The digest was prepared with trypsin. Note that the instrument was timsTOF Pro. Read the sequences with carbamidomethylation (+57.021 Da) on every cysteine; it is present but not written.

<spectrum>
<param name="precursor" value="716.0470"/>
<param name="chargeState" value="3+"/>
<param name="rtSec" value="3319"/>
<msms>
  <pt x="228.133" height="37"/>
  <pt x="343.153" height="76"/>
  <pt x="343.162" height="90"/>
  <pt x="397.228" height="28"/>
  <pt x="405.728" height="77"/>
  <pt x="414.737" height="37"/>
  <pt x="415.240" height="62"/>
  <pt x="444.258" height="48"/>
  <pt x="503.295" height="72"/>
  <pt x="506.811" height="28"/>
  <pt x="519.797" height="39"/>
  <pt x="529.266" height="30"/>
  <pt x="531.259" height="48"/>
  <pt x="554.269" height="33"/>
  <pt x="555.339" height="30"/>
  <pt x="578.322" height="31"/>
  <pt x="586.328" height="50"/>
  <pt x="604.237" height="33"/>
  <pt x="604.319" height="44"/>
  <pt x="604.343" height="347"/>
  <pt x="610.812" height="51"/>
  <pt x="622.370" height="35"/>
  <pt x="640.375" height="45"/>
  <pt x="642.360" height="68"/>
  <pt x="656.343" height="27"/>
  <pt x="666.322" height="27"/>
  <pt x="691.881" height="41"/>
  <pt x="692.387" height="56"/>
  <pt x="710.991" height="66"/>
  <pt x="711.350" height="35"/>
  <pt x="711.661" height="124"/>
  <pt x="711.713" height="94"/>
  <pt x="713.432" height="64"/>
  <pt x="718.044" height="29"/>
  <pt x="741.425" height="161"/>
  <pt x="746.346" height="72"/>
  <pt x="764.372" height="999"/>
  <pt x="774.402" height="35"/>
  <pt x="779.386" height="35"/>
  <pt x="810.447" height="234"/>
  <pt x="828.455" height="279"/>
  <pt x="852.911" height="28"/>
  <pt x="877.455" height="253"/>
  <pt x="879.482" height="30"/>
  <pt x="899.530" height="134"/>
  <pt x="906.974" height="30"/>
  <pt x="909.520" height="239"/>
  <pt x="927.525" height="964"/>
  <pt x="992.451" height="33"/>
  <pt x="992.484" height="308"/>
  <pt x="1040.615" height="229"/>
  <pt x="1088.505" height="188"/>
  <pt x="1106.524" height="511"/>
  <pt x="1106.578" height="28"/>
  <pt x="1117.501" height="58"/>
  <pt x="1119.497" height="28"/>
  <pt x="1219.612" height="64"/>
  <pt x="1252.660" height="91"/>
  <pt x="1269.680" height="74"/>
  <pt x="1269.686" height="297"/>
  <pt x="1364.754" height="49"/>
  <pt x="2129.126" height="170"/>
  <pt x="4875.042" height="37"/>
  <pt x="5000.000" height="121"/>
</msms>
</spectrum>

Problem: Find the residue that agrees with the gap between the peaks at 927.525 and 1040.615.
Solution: The two peaks differ by 113.090; this matches leucine or isoleucine (L/I), residue mass 113.084.

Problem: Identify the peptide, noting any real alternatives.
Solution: TSVRPTVSVINDLCTNTIR (near certain)

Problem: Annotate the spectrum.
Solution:
m/z 228.13: int. IN
m/z 343.16: int. IND
m/z 405.73: b8-H2O^2+
m/z 414.74: b8^2+
m/z 444.26: b4
m/z 503.30: y4
m/z 586.33: y5-H2O
m/z 604.34: y5
m/z 642.36: b6
m/z 691.88: b13^2+
m/z 692.39: b13^2+ isotope
m/z 713.43: a7
m/z 741.43: b7
m/z 764.37: y6
m/z 810.45: b8-H2O
m/z 828.46: b8
m/z 877.46: y7
m/z 899.53: a9
m/z 909.52: b9-H2O
m/z 927.53: b9
m/z 992.48: y8
m/z 1040.62: b10
m/z 1088.51: y9-H2O
m/z 1106.52: y9
m/z 1219.61: y10
m/z 1252.66: b12-NH3
m/z 1269.68: b12
m/z 1364.75: b13-H2O

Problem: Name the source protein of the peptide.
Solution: Vacuolar protein sorting-associated protein 16 homolog (EDS130_LOCUS13035, A0A814E4M3, Adineta ricciae), residues 454 to 472 (other genes whose proteins hold it: 1).

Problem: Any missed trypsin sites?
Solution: None.

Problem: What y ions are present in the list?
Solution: y4, y5, y6, y7, y8, y9 and y10.